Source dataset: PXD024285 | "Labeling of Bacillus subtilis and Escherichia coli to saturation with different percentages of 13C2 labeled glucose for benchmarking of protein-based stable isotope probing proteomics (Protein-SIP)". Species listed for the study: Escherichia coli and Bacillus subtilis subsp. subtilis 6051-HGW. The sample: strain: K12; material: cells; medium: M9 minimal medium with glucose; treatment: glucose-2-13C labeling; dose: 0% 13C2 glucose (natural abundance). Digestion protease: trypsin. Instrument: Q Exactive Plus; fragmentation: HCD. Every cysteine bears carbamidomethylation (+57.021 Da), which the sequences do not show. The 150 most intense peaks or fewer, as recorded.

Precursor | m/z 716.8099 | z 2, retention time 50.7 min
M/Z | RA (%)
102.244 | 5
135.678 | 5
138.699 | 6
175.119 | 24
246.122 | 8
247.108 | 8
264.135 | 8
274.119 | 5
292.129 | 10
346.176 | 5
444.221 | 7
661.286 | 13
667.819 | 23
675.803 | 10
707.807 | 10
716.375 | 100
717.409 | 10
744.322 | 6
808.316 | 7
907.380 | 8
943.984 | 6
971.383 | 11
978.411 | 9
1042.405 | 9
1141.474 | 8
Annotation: y1 (175.12), y5 (661.29), y6 (808.32), y7 (971.38), y8 (1042.41), y9 (1141.47), b2 (292.13), y6-CH4SO (744.32), y7-CH4SO (907.38), b2-H2O (274.12), b4-H2O (444.22), a2 (264.14), precursor-H2O++ (707.81)
Peptide call: QYVAYM(ox)EQNDR (confidence 0.99)
Mods: oxidation on M6
Theoretical neutral mass: 1431.6089 Da
Precursor mass error: -2.5 ppm
Protein match: Methyl-accepting chemotaxis protein I (tsr, P02942)
Protein positions: 166-176
Protein's organism: Escherichia coli
Residues whose order the peaks leave open: Q1-Y2, E7-D10